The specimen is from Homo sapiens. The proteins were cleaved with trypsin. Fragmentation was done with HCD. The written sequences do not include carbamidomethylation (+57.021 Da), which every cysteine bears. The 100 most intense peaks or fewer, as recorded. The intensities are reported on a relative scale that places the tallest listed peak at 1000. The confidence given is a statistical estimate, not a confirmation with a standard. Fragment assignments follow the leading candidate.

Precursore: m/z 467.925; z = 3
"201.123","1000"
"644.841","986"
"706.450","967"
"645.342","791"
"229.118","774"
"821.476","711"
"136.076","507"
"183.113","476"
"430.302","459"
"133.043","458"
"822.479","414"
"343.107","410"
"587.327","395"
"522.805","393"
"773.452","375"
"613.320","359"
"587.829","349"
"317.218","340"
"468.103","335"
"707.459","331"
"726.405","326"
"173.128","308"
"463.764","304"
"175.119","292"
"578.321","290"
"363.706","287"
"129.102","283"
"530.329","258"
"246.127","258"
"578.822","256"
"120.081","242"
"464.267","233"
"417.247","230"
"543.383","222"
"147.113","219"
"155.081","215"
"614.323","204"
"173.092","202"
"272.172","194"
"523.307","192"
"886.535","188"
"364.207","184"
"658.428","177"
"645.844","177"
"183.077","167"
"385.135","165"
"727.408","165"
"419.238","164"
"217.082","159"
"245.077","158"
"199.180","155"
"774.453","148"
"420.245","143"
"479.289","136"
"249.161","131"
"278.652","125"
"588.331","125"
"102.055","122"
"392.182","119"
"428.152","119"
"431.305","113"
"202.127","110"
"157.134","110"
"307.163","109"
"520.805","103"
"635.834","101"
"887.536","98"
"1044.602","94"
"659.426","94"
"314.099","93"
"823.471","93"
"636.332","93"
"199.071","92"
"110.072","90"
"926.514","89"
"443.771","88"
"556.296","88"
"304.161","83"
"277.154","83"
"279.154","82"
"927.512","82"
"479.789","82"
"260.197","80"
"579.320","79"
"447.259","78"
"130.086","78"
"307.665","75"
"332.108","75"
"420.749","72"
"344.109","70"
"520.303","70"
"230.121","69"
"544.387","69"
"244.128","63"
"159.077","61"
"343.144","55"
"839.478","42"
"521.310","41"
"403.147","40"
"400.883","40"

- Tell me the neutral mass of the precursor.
  From (m/z − 1.00728) × 3 we get 1400.753 Da.

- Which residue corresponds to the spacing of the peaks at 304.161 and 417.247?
  The gap comes to 113.086. The residue that fits is leucine or isoleucine (L/I), residue mass 113.084.

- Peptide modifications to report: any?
  No modification to report.

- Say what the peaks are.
  175.119 y1, 304.161 y2, 417.247 y3, 530.329 y4, 658.428 y5, 773.452 y6, 886.535 y7, 443.771 y7++, 479.289 y8++, 1044.602 y9, 522.805 y9++, 587.327 y10++, 644.841 y11++, 229.118 b2, 578.321 y10-H2O++, 635.834 y11-H2O++, 201.123 a2, 314.099 int(DES-H2O), 332.108 int(DES), 403.147 int(DESA), 102.055 Imm-E, 202.127 a2 isotope, 230.121 b2 isotope, 479.789 y8++ isotope, 523.307 y9++ isotope, 578.822 y10-H2O++ isotope, 579.320 y10-H2O++ 2nd isotope, 587.829 y10++ isotope, 588.331 y10++ 2nd isotope, 636.332 y11-H2O++ isotope, 645.342 y11++ isotope, 645.844 y11++ 2nd isotope, 659.426 y5 isotope, 774.453 y6 isotope, 887.536 y7 isotope

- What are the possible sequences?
  LDESALDKIIER, 99%

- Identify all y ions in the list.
  y1, y2, y3, y4, y5, y6, y7, y8, y9, y10 and y11.